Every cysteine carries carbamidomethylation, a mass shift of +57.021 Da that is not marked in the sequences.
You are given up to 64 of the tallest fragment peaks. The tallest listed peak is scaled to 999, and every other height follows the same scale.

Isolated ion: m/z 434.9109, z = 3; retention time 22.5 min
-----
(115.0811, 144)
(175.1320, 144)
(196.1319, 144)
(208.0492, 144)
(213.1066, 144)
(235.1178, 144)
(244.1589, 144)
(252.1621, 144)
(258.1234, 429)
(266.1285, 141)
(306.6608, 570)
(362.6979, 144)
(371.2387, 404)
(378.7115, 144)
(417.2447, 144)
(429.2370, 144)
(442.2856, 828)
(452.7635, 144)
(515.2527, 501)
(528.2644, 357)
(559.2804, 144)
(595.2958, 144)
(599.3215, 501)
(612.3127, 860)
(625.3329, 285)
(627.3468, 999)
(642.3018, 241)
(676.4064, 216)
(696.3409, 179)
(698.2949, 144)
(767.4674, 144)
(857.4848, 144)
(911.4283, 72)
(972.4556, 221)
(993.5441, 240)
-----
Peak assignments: y3 at 371.2387, y4 at 442.2856, y6 at 676.4064, b5 at 528.2644, b6 at 627.3468, b7^2 at 362.6979, b10^2 at 515.2527, p-NH3^3 at 429.2370
Ranked matches:
1) GRWAGVPHAPVR	99%
Mods: none
Precursor error: +0.3 ppm
Intensity explained: 37%
Bond coverage: 6 of 11
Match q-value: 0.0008
Residues whose order the peaks leave open: G1-G5, V11-R12

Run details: Enzymatic digestion was performed using trypsin.